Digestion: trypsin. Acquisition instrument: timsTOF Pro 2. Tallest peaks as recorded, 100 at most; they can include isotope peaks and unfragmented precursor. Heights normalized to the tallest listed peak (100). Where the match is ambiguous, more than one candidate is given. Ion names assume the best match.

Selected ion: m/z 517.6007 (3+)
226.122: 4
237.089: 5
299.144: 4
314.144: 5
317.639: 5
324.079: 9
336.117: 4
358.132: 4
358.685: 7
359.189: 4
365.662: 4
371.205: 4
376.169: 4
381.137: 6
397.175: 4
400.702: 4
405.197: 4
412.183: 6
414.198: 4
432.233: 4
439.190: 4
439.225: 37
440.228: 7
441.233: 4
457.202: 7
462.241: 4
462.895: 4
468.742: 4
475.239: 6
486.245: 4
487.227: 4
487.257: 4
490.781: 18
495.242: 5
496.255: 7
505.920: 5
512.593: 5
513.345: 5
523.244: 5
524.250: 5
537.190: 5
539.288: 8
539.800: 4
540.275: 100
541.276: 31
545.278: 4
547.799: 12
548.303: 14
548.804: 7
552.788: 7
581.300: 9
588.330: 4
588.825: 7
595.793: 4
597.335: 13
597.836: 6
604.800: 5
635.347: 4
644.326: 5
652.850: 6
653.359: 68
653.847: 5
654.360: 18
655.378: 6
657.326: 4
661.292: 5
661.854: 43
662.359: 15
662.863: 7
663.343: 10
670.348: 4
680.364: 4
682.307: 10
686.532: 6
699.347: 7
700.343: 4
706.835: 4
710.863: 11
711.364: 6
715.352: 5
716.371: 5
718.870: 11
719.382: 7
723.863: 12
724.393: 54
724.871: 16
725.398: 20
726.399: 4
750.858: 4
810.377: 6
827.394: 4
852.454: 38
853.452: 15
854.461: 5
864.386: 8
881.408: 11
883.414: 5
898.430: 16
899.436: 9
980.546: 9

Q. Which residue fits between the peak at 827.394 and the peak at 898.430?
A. The observed gap, 71.036, agrees with the residue mass of alanine (A), 71.037.

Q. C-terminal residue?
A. Arginine, symbol R.

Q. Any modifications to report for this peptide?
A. No modifications to list.

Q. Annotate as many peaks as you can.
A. y3 439.225, y4 540.275, y5 653.359, y6 724.393, y7 852.454, y8 980.546, y8++ 490.781, y9++ 547.799, y10++ 597.335, y11++ 661.854, y12++ 718.870, b3 358.132, b4 457.202, b6 699.347, b7 827.394, b7++ 414.198, b8 898.430, y4-NH3 523.244, y5-H2O 635.347, y9-NH3++ 539.288, y10-H2O++ 588.330, y10-NH3++ 588.825, y11-H2O++ 652.850, b4-H2O 439.190, b6-NH3 682.307, b7-NH3 810.377, b7-H2O++ 405.197, b8-NH3 881.408, internal NKQ 371.205, y3 M+1 440.228, y3 M+2 441.233, y4 M+1 541.276, y9++ M+1 548.303, y9++ M+2 548.804, y10++ M+1 597.836, y5 M+1 654.360, y11++ M+1 662.359, y11++ M+2 662.863, y6 M+1 725.398, y6 M+2 726.399, y7 M+1 853.452, y7 M+2 854.461, b8 M+1 899.436

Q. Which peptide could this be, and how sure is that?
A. NNEVNKQALTYTR
Certainty: almost certain, 99%
Other candidates: none found

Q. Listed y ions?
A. y3, y4, y5, y6, y7, y8, y9, y10, y11 and y12.

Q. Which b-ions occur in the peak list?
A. b3, b4, b6, b7 and b8.

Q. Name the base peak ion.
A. m/z 540.275 = y4; the last 4 residues (TYTR), charge 1+.

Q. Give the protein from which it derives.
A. Tapemeasure protein (22, Q9B099), residues 810 to 822.